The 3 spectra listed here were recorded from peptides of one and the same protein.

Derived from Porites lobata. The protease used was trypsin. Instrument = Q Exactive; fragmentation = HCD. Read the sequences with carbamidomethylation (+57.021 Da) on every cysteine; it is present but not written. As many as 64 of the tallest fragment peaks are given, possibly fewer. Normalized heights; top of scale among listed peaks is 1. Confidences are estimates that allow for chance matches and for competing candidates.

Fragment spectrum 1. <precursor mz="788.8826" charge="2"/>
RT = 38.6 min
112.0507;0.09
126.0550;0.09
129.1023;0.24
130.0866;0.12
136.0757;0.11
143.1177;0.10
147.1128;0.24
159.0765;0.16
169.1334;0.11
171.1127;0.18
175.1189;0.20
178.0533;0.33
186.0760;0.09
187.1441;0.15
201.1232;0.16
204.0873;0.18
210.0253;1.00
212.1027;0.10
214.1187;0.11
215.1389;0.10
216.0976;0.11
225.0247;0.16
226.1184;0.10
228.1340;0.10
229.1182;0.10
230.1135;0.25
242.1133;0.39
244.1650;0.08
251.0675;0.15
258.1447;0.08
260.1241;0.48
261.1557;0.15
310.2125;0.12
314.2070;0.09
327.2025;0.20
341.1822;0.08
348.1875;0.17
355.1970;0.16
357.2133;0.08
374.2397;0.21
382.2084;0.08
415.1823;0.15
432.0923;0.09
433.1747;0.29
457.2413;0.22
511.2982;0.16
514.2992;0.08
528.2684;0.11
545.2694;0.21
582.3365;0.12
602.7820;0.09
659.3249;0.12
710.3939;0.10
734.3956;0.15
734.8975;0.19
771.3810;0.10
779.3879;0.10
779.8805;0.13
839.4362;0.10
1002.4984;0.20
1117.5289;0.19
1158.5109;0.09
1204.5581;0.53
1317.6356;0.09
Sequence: TGTISDYEQAHNLK
Estimated confidence: confident, 99%
Fragment matches: 1204.5581 -> y10 | 260.1241 -> b3 | 242.1133 -> b3-H2O | 129.1023 -> y1-H2O | 147.1128 -> y1 | 374.2397 -> y3 | 1002.4984 -> y8 | 1117.5289 -> y9 | 355.1970 -> b4-H2O | 511.2982 -> y4 | 159.0765 -> b2 | 779.8805 -> parent-H2O++ | 659.3249 -> y11++ | 582.3365 -> y5 | 130.0866 -> y1-NH3 | 136.0757 -> imm(Y) | 710.3939 -> y6 | 839.4362 -> y7 | 1317.6356 -> y11 | 602.7820 -> y10++ | 357.2133 -> y3-NH3

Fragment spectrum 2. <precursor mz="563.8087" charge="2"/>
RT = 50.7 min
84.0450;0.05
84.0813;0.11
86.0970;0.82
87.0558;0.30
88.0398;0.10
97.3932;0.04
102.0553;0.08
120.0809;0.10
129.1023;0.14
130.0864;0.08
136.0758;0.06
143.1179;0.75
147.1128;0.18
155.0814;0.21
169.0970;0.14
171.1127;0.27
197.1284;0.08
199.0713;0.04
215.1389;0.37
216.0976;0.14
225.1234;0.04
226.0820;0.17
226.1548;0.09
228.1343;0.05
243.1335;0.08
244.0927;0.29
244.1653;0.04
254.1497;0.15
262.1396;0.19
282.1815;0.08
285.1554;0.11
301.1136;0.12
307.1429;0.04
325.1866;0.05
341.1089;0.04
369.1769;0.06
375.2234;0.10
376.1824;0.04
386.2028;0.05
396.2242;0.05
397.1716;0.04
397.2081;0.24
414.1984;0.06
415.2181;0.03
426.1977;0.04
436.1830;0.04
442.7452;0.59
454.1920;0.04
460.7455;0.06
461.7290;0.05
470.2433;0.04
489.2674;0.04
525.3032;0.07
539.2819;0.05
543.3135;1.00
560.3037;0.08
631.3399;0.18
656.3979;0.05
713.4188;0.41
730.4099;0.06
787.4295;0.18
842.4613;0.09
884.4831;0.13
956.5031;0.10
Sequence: GLNEGIPALDK
Estimated confidence: confident, 99%
Fragment matches: 543.3135 -> y5 | 86.0970 -> imm(L/I) | 143.1179 -> a2 | 713.4188 -> y7 | 87.0558 -> imm(N) | 244.0927 -> NE internal | 171.1127 -> b2 | 397.2081 -> EGIP internal | 262.1396 -> y2 | 147.1128 -> y1 | 226.0820 -> NE-H2O internal | 129.1023 -> y1-H2O | 169.0970 -> PA internal | 216.0976 -> NE-CO internal | 301.1136 -> NEG internal | 285.1554 -> b3 | 84.0813 -> imm(K-NH3) | 956.5031 -> y9 | 88.0398 -> imm(D) | 375.2234 -> y3 | 842.4613 -> y8 | 102.0553 -> imm(E) | 130.0864 -> y1-NH3 | 282.1815 -> IPA internal | 525.3032 -> y5-H2O | 414.1984 -> b4 | 386.2028 -> a4 | 84.0450 -> imm(E-H2O) | 656.3979 -> y6 | 228.1343 -> LN internal | 397.1716 -> b4-NH3 | 470.2433 -> y9-NH3++ | 454.1920 -> b5-NH3

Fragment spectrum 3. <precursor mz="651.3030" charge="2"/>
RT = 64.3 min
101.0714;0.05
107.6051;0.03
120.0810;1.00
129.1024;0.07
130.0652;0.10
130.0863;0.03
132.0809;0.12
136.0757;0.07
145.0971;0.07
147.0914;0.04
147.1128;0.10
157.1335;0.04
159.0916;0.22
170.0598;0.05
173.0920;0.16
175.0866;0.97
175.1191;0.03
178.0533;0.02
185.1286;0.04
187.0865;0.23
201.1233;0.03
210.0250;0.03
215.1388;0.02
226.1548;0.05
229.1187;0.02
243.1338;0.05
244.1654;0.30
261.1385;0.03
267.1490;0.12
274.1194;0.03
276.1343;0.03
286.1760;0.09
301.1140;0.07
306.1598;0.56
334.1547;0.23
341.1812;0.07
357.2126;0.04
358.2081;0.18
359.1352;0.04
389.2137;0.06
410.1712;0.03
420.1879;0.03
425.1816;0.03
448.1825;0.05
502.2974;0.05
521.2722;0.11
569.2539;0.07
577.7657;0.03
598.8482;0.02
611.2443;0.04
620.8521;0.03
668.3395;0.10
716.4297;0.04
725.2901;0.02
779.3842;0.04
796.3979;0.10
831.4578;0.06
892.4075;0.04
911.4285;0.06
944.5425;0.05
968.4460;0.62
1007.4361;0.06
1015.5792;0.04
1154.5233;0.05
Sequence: FWGDQFYNPK
Estimated confidence: confident, 99%
Fragment matches: 120.0810 -> imm(F) | 968.4460 -> y8 | 306.1598 -> a2 | 244.1654 -> y2 | 334.1547 -> b2 | 159.0916 -> imm(W) | 358.2081 -> y3 | 521.2722 -> y4 | 668.3395 -> y5 | 147.1128 -> y1 | 796.3979 -> y6 | 136.0757 -> imm(Y) | 301.1140 -> GDQ internal | 341.1812 -> y3-NH3 | 129.1024 -> y1-H2O | 569.2539 -> y9-NH3++ | 911.4285 -> y7 | 226.1548 -> y2-H2O | 1154.5233 -> y9 | 448.1825 -> GDQF internal | 101.0714 -> imm(Q) | 359.1352 -> WGD internal | 130.0863 -> y1-NH3 | 577.7657 -> y9++ | 425.1816 -> FYN internal | 276.1343 -> QF internal

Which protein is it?
Tr-type G domain-containing protein (PLOB_00020036, A0ABN8RKH9).

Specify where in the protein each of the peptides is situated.
FWGDQFYNPK (234-243), TGTISDYEQAHNLK (452-465), GLNEGIPALDK (813-823).

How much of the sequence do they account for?
Covered residues: 35/828 (4%).